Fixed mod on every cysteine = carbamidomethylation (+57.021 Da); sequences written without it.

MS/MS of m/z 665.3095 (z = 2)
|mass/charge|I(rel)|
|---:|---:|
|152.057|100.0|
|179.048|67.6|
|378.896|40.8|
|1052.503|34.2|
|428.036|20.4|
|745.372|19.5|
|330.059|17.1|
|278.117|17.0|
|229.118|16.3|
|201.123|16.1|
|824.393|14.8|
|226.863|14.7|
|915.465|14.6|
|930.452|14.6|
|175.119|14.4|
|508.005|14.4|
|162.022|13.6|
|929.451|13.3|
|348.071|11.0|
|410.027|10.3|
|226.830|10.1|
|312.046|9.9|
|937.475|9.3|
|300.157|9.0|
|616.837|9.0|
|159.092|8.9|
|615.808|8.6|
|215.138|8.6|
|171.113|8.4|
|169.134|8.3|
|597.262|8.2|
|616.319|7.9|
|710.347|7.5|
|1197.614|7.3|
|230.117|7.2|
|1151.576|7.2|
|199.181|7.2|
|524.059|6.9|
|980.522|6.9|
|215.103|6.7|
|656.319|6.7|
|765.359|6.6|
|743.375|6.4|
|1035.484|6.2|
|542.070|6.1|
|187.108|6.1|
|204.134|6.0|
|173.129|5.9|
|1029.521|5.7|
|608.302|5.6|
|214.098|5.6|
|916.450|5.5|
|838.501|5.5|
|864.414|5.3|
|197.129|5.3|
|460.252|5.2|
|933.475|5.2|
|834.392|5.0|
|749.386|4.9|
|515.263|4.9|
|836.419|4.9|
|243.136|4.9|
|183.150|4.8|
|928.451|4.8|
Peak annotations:
179.048 → y_1 +C
278.117 → y_2 +V
597.262 → b_6
710.347 → b_7 +L
824.393 → b_8 +N
937.475 → b_9 +L
1052.503 → b_10 +D
1151.576 → b_11 +V
1035.484 → b_10-NH3
Sequence: STVGHDLNLDVC (prob. 0.98)
Modified residues: only the fixed ones
Monoisotopic mass: 1328.6031 Da
Error: +1.0 ppm
Matched intensity: 22%
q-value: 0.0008
Protein match: Large ribosomal subunit protein bL31 (rpmE, P0A7N0)
Measured neutral mass: 1328.604 Da
Specificity: one end was not made by the enzyme

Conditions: This sample is of Escherichia coli origin. Conditions of this sample: material: cells. Digestion protease: trypsin. The method of fragmentation was HCD.